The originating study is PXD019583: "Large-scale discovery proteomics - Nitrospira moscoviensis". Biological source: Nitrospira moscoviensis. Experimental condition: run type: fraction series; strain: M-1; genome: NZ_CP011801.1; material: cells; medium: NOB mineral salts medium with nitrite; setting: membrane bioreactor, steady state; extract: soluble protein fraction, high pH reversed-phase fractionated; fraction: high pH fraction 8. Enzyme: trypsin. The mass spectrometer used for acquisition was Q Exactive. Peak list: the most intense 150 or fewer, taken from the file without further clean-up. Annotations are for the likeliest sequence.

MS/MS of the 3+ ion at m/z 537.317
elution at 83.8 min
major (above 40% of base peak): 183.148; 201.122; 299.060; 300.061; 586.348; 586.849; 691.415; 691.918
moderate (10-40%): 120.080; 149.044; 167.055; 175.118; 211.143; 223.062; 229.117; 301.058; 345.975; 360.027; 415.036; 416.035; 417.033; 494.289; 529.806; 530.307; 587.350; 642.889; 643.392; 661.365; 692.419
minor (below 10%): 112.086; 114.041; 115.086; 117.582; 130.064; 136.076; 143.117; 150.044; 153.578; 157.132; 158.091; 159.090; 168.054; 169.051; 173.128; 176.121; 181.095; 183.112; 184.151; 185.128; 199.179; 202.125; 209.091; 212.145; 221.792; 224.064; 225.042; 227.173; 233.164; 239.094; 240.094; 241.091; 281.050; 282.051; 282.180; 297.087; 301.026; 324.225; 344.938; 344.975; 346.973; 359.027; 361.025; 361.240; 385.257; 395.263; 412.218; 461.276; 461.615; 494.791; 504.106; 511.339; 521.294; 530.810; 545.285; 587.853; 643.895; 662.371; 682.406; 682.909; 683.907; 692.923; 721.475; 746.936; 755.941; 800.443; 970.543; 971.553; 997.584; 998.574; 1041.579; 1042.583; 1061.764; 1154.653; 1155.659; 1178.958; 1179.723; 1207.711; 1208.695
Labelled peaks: 175.118 (y1 +R); 661.365 (y5); 494.289 (y8++ +GLR); 529.806 (y9++ +A); 586.348 (y10++ +L); 642.889 (y11++ +I); 691.415 (y12++ +P); 755.941 (y13++ +E); 229.117 (b2 +VE); 158.091 (y1-NH3); 800.443 (y6-NH3); 970.543 (y8-NH3); 1041.579 (y9-NH3); 521.294 (y9-NH3++); 1154.653 (y10-NH3); 682.406 (y12-H2O++); 682.909 (y12-NH3++); 746.936 (y13-H2O++); 201.122 (a2); 157.132 (internal LA-CO); 183.148 (internal PI-CO); 185.128 (internal LA); 199.179 (internal IL-CO); 211.143 (internal PI); 227.173 (internal IL); 324.225 (internal PIL); 395.263 (internal PILA); 112.086 (immonium R-NH3); 120.080 (immonium F); 176.121 (y1 M+1); 184.151 (internal PI-CO M+1); 202.125 (a2 M+1); 212.145 (internal PI M+1); 494.791 (y8++ M+1); 530.307 (y9++ M+1); 530.810 (y9++ M+2); 586.849 (y10++ M+1); 587.350 (y10++ M+2); 587.853 (y10++ M+3); 643.392 (y11++ M+1); 643.895 (y11++ M+2); 662.371 (y5 M+1); 691.918 (y12++ M+1); 692.419 (y12++ M+2); 692.923 (y12++ M+3); 971.553 (y8-NH3 M+1); 1042.583 (y9-NH3 M+1); 1155.659 (y10-NH3 M+1)
Match: VEPILAGLRPLFER
Assignment confidence: 0.99
Competing matches: none
Mods: none; Formula: C75H124N20O19; Theoretical neutral mass: 1608.9352 Da; Backbone bonds with an ion: 8 of 13; Source protein: Nitrogen regulatory protein P-II (glnB, A0A0K2GJU3); Position in protein: 75-88; Protein's organism: Nitrospira moscoviensis; Measured neutral mass: 1608.929 Da; Order taken from the database: G7-R9, P10-E13